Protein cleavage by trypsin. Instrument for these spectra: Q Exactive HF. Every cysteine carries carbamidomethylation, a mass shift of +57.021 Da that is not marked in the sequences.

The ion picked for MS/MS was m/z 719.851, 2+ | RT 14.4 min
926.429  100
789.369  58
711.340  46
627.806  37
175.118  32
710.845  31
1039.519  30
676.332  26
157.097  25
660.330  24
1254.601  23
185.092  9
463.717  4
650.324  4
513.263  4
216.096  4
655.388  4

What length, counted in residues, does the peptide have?
The peptide is 12 residues long.

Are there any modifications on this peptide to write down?
Nope.

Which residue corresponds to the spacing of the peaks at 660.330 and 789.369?
The gap is 129.039, which matches glutamate (E), residue mass 129.043.

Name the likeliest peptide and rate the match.
1) SPSQLHEEQVER [99%]

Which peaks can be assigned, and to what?
175.118 → y(1)
660.330 → y(5)
789.369 → y(6)
926.429 → y(7)
463.717 → y(7)++
1039.519 → y(8)
1254.601 → y(10)
627.806 → y(10)++
676.332 → y(11)++
185.092 → b(2)
513.263 → b(5)
650.324 → b(6)
157.097 → a(2)
710.845 → p-H2O++
711.340 → p-NH3++
216.096 → int SQ

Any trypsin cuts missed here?
Missed cleavages: none.

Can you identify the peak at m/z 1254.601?
The peak at m/z 1254.601 comes from y(10), that is, the last 10 residues (SQLHEEQVER), charge 1+.

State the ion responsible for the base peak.
m/z 926.429 corresponds to y(7), i.e. the last 7 residues (HEEQVER), charge 1+.